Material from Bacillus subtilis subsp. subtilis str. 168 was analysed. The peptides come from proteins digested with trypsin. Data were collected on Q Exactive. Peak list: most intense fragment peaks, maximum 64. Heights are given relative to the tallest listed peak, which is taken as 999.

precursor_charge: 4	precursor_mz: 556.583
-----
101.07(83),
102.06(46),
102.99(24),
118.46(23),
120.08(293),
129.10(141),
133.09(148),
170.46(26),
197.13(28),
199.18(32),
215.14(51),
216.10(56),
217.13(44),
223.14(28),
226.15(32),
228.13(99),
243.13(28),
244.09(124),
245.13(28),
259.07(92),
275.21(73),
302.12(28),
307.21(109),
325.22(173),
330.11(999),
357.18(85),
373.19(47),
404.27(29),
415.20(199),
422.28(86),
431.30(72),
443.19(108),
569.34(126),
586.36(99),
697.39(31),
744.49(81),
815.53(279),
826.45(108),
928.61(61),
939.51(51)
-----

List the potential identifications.
KPVPFQELLNEIASLLGVKK (0.99)

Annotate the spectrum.
275.21	y2
431.30	y4
744.49	y7
815.53	y8
928.61	y9
226.15	b2
325.22	b3
422.28	b4
569.34	b5
826.45	b7
129.10	y1-18
307.21	b3-18
404.27	b4-18
357.18	internal-LNE
373.19	internal-PFQ
101.07	immonium Q
102.06	immonium E
120.08	immonium F